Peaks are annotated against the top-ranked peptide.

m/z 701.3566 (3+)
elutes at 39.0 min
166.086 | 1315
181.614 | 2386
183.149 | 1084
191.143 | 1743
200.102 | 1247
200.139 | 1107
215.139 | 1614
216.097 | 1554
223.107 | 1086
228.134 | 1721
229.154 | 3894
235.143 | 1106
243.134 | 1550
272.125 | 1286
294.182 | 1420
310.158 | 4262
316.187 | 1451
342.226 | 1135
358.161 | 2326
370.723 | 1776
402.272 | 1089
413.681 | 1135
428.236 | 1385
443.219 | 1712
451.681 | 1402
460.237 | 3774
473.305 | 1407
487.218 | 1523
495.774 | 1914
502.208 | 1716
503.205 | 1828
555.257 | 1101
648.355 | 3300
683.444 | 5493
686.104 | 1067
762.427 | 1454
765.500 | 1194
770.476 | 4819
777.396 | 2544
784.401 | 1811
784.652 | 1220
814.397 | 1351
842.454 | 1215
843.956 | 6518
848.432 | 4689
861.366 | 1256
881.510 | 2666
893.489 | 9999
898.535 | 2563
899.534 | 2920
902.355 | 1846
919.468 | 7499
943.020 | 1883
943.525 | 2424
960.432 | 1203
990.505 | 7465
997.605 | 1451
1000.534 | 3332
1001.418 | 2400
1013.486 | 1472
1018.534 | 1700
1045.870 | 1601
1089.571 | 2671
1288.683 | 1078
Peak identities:
294.182  y2 +FK
648.355  y3 +K(+226.08)
777.396  y4 +E
848.432  y5 +A
919.468  y6 +A
460.237  y6^2+
990.505  y7 +A
1089.571  y8 +V
1288.683  y10 +AQ
243.134  b2 +IE
358.161  b3 +D
814.397  b7
1013.486  b9 +AQ
215.139  a2
272.125  internal-AAE
555.257  internal-AEK(+226.08)
Possible peptides:
1) IEDLSQQAQVAAAEK(+226.08)FK [very likely]
Elemental formula: C92H148N24O30S
Calculated mass: 2101.0514 Da
Precursor error: -1.6 ppm
Explained intensity: 30%
Bond coverage: 10 of 16
Protein match: Nascent polypeptide-associated complex subunit alpha (Nacalpha, Q94518)
Organism: Drosophila melanogaster
Observed mass: 2101.048 Da
Stretches of unproven order: I1-E2, L4-Q7, A8-Q9, F16-K17

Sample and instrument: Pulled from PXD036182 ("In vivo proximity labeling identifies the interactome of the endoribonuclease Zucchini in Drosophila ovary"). The analysed material came from Drosophila melanogaster. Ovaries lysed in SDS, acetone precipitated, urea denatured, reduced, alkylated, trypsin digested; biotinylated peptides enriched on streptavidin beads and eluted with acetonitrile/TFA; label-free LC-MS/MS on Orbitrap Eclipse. Recorded for this sample: material: ovary; extract: streptavidin-enriched biotinylated peptides. Protein digestion was performed with trypsin. MS/MS on Orbitrap Eclipse, fragmentation by HCD.